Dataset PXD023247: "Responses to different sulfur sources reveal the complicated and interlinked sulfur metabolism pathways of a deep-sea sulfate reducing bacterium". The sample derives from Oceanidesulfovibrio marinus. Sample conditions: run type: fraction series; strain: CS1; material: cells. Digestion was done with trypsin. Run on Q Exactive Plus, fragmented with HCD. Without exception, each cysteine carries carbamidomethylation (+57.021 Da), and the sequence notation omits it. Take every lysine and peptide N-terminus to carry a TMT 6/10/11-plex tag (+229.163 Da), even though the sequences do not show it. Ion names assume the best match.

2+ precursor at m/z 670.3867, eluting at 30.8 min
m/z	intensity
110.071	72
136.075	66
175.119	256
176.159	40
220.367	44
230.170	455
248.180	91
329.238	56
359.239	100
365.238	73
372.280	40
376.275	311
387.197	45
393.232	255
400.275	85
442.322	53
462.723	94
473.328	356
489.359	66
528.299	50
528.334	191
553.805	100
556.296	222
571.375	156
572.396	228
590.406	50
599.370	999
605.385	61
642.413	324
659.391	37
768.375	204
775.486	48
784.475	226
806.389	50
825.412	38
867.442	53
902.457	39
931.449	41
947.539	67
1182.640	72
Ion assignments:
376.275	y1
473.328	y2
572.396	y3
784.475	y5
947.539	y6
393.232	b1
556.296	b2
768.375	b4
867.442	b5
365.238	a1
528.299	a2
136.075	immonium Y
230.170	intact tag
Possible identities:
#1 YYPDVPK: secure, 99%
Modified residues: only the fixed ones | Chemical formula: C59[13C]8H100N10[15N]2O16 | Monoisotopic mass: 1338.7589 Da | Error: -0.1 ppm | Intensity explained: 44% | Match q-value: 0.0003 | Measured neutral mass: 1338.759 Da